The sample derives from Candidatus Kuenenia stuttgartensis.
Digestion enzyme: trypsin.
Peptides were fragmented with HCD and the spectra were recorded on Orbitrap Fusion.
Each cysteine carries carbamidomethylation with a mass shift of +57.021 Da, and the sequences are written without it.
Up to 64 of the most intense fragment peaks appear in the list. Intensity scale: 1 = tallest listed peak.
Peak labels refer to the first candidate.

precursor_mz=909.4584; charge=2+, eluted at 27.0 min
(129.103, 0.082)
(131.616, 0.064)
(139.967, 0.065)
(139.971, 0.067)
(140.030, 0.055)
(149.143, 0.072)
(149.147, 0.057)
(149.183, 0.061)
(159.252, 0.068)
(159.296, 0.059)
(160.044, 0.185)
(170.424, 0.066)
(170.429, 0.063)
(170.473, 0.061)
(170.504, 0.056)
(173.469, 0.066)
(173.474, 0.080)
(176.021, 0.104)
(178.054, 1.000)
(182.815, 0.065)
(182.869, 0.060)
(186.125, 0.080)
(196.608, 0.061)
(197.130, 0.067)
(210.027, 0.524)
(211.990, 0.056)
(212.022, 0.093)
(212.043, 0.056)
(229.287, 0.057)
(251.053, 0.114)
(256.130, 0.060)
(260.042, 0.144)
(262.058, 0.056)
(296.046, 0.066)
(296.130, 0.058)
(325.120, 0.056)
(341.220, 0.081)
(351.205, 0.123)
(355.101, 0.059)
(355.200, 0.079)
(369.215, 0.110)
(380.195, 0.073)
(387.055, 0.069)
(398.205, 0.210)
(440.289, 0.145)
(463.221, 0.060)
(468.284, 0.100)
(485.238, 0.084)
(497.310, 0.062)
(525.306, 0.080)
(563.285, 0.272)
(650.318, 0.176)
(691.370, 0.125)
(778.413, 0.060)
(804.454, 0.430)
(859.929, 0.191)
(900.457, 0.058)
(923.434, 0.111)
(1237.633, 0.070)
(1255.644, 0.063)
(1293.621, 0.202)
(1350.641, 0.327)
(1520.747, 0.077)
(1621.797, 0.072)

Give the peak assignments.
- y3 +GKF, 351.205
- y5 +PD, 563.285
- y6 +S, 650.318
- y8 +CL, 923.434
- y12, 1293.621
- y13 +G, 1350.641
- y15 +GL, 1520.747
- y16 +T, 1621.797
- y17²⁺ +P, 859.929
- b2 +VP, 197.130
- b4 +TG, 355.200
- b5 +L, 468.284
- b6 +G, 525.306
- b13, 1255.644
- b9-H2O, 778.413
- b13-H2O, 1237.633
- a5, 440.289
- a6, 497.310
- prec-H2O²⁺, 900.457
- int(PTG), 256.130
- int(PTGL), 369.215
- int(PDGK), 398.205

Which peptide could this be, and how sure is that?
VPTGLGPSSVCLSPDGKF
Conf.: 0.99
Next best: nothing close

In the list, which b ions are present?
b2, b4, b5, b6 and b13.

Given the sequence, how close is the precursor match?
m/z (calc) = 909.4587; error = -0.4 ppm.

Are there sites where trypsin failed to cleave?
No cut occurred after K17, so the count is 1.